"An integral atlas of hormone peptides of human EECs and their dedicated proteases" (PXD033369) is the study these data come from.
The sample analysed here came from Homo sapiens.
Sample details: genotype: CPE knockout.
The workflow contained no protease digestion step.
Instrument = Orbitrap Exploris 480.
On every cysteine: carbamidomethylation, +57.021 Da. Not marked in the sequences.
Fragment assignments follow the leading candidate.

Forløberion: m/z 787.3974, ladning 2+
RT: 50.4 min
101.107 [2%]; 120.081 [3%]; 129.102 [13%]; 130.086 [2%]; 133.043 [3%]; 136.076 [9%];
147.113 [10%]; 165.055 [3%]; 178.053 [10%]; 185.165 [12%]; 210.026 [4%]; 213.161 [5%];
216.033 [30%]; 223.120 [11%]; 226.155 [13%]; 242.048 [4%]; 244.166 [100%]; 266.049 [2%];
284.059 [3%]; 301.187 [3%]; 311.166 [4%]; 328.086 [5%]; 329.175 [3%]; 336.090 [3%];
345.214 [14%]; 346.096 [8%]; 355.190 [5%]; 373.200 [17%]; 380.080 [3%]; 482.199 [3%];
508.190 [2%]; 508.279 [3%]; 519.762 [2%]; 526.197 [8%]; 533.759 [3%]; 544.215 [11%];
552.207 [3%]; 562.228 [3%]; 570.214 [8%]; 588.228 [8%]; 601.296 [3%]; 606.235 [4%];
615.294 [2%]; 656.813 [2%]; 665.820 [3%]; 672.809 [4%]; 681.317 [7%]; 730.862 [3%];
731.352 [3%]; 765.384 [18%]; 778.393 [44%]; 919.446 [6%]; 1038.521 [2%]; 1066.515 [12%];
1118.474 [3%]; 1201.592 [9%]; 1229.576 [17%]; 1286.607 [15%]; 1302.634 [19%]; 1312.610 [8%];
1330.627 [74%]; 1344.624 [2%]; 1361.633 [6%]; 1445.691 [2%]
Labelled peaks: 147.113 [y1], 244.166 [y2], 345.214 [y3], 508.279 [y4], 1201.592 [y10], 601.296 [y10^2+], 1361.633 [y11], 681.317 [y11^2+], 730.862 [y12^2+], 213.161 [b2], 919.446 [b8], 1066.515 [b9], 533.759 [b9^2+], 1229.576 [b10], 615.294 [b10^2+], 1330.627 [b11], 665.820 [b11^2+], 129.102 [y1-H2O], 130.086 [y1-NH3], 226.155 [y2-H2O], 1344.624 [y11-NH3], 672.809 [y11-NH3^2+], 1312.610 [b11-H2O], 656.813 [b11-H2O^2+], 185.165 [a2], 1038.521 [a9], 1302.634 [a11], 778.393 [p-H2O^2+], 101.107 [Imm-K], 120.081 [Imm-F], 133.043 [Imm-C(cam)], 136.076 [Imm-Y]
Putative peptide: LVCGERGFFYTPK
Est. probability: 0.99
Modified residues: only the fixed ones
Elemental formula: C73H108N18O19S
Bond coverage: 8 of 12
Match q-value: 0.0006
Observed mass: 1572.780 Da